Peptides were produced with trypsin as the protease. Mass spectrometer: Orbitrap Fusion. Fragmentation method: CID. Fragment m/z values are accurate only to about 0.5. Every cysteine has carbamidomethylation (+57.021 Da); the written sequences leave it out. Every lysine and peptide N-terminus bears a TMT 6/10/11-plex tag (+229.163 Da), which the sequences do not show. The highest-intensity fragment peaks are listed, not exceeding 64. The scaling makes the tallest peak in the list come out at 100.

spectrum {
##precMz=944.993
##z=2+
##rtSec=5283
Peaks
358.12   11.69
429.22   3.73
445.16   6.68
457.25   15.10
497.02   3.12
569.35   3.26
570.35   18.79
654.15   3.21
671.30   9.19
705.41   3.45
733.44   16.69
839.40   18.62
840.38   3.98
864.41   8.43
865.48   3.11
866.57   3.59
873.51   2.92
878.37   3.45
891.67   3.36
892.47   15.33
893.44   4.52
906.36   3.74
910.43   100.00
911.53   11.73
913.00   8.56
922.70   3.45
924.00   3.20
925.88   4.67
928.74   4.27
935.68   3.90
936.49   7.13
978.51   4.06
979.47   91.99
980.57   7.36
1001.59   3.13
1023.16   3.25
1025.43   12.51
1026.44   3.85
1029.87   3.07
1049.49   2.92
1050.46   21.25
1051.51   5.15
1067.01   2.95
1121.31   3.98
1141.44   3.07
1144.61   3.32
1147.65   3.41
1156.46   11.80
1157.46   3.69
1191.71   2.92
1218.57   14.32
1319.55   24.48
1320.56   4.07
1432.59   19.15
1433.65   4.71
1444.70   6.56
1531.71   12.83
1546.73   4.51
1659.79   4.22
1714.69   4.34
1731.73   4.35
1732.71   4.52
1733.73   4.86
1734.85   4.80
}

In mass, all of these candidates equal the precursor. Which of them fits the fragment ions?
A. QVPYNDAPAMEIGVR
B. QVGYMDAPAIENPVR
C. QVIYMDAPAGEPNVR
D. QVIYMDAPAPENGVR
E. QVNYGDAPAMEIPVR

D - QVIYMDAPAPENGVR. Matches among the b and y ions: 5 for A, 5 for B, 18 for C, 20 for D and 7 for E.

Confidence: 99%
Assignments:
ion	m/z
y4	445.16
y6	671.30
y8	839.40
y9	910.43
y10	1025.43
y11	1156.46
y12	1319.55
y13	1432.59
y14	1531.71
b1	358.12
b2	457.25
b3	570.35
b4	733.44
b5	864.41
b6	979.47
b7	1050.46
b8	1147.65
b9	1218.57
b11	1444.70
b14	1714.69
y9-H2O	892.47
a2	429.22
a4	705.41
y8 M+1	840.38
b5 M+1	865.48
y9 M+1	911.53
b6 M+1	980.57
y10 M+1	1026.44
b7 M+1	1051.51
y11 M+1	1157.46
y12 M+1	1320.56
y13 M+1	1433.65